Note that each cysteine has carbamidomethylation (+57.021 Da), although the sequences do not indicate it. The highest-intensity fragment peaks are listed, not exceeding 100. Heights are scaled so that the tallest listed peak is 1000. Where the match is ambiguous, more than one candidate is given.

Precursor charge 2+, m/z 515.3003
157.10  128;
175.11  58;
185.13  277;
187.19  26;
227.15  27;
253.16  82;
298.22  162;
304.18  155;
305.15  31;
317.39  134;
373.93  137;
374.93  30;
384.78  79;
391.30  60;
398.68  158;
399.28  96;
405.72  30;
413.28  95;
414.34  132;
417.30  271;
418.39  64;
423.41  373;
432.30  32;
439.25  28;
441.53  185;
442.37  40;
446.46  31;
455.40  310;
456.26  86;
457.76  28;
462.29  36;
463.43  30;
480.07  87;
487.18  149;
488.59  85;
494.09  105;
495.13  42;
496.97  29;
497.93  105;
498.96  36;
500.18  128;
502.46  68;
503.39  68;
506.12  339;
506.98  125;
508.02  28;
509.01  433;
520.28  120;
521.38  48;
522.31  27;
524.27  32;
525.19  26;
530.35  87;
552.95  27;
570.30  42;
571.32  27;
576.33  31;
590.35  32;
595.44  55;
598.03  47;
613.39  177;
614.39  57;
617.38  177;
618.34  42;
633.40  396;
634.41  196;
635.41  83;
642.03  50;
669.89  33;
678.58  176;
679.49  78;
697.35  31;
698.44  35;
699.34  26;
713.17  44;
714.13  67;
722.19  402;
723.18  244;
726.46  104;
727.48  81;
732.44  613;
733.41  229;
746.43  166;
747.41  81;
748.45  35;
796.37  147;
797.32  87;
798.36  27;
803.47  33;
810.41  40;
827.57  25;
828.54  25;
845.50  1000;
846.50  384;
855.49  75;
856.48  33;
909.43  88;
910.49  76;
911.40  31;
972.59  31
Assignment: ALIDSLIER - secure, 99%
Modifications: none | Elemental formula: C45H80N12O15 | Calculated mass: 1028.5866 Da
What each peak is: 157.10 -> y1-H2O+ or a2+, 175.11 -> y1+, 185.13 -> b2+, 298.22 -> b3+, 304.18 -> y2+, 399.28 -> y3-H2O+, 413.28 -> b4+, 417.30 -> y3+, 418.39 -> y3+ 13C, 423.41 -> y7++, 480.07 -> y8++, 500.18 -> b5+, 506.12 -> precursor-H2O++, 530.35 -> y4+, 595.44 -> b6-H2O+, 613.39 -> b6+, 614.39 -> b6+ 13C, 617.38 -> y5+, 618.34 -> y5+ 13C, 698.44 -> a7+, 726.46 -> b7+, 732.44 -> y6+, 733.41 -> y6+ 13C, 828.54 -> y7-NH3+, 845.50 -> y7+, 846.50 -> y7+ 13C, 855.49 -> b8+, 856.48 -> b8+ 13C

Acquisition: The analysed material came from Eubacterium limosum. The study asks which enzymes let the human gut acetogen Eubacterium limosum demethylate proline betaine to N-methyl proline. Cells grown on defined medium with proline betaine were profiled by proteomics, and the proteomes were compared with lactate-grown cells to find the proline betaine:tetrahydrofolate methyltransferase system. Conditions of this sample: strain: ATCC 8486; material: cells; medium: defined medium with 50 mM proline betaine; treatment: growth substrate proline betaine. Digestion was done with trypsin. Data acquired on Orbitrap Fusion. The fragment scans are low resolution (about ±0.5 m/z).